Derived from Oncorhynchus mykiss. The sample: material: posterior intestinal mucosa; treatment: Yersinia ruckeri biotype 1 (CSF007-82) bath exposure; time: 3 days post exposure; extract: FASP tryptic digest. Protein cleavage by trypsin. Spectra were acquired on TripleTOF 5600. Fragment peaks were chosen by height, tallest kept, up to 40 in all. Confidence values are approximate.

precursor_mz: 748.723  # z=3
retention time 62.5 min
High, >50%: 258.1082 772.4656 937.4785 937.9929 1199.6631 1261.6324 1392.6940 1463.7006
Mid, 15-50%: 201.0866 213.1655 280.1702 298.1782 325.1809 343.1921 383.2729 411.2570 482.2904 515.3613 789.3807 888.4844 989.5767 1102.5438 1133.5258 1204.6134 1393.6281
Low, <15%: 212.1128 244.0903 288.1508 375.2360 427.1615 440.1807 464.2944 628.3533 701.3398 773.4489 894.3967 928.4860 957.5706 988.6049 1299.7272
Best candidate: AEGIPTVIAMGTDTDQEVLRK
Estimated probability: 0.90
Calculated mass: 2243.1467 Da; Bonds covered: 8 of 20; Order not shown by the fragments: A1-E2, P5-I8, A9-M10, T12-D15, Q16-E17, V18-K21
Peaks accounted for: 201.0866 (b2), 244.0903 (internal DQ), 258.1082 (b3), 411.2570 (internal IPTV), 515.3613 (y4), 772.4656 (y6), 928.4860 (y17-H2O 2+), 937.4785 (y17 2+), 1204.6134 (y10), 1261.6324 (y11), 1463.7006 (y13)